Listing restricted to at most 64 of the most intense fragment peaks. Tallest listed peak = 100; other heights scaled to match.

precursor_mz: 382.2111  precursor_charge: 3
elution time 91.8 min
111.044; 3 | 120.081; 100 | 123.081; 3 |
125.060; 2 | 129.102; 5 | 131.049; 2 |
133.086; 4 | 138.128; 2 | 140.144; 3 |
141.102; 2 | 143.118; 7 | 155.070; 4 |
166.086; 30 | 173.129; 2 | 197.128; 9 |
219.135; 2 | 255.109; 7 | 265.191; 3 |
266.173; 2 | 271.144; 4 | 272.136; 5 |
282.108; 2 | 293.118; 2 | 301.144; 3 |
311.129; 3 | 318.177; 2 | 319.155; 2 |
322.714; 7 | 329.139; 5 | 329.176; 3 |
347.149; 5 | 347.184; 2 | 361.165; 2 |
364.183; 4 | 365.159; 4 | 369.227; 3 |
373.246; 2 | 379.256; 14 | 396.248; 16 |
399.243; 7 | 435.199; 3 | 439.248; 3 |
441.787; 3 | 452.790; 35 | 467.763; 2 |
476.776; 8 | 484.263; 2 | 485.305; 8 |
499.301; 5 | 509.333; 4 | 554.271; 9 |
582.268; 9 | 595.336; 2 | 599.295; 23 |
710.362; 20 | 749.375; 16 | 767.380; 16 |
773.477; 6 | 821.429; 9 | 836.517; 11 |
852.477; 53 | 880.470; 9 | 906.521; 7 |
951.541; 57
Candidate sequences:
1. DRYFKGLVF (99%)
Modifications: none | Matched intensity: 46% | Backbone bonds with an ion: 7 of 8 | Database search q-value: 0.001 | Protein match: Serine/threonine-protein kinase DCLK2 (DCLK2, Q8N568) | Position in protein: 81-89 | Precursor neutral mass: 1143.611 Da | Residues whose order the peaks leave open: D1-R2
Annotated peaks:
  120.08 F immonium
  166.09 y1
  255.11 b2-NH3
  272.14 b2
  435.20 b3
  554.27 a4
  582.27 b4
  595.34 internal-RYFK
  710.36 b5
  749.38 b6-H2O
  767.38 b6
  852.48 a7
  880.47 b7

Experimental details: Source organism: Homo sapiens. Sample conditions: material: primary tumor tissue (colon); clinical group: colorectal adenocarcinoma; extract: HLA class I peptides (W6/32 immunoprecipitation). Peptides analyzed as is, no protease digest. Spectra from Orbitrap Ascend.